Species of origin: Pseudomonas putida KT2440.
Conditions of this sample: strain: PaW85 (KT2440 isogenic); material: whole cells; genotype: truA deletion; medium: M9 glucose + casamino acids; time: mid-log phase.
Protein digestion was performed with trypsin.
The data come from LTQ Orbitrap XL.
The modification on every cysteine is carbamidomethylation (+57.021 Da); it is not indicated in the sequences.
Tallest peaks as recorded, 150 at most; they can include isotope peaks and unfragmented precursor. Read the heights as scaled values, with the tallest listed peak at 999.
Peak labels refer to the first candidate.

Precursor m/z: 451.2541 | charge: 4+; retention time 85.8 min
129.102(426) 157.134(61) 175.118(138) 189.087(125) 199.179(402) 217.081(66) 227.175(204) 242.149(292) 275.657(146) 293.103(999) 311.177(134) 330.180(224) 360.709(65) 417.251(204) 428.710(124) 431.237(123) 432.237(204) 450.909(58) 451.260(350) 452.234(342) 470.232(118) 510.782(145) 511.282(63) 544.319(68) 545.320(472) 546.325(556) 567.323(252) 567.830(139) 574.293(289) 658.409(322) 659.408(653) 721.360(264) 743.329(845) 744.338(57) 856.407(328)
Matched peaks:
mz,ion
129.102,y1-H2O+
275.657,b5++
311.177,b6++
360.709,b7++
417.251,b8++
428.710,y8++
470.232,y4+
743.329,y7+
744.338,y7+ 13C
856.407,y8+
Best match: NKLGHAVILLGSEHEGK, probability 90%
Modified residues: none | Molecular formula: C79H132N24O24 | Mass error: +1.5 ppm | Bond coverage: 7 of 16 | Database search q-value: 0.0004 | Organism: Pseudomonas putida | Precursor neutral mass: 1800.987 Da | Stretches of unproven order: N1-H5, G11-E13, H14-K17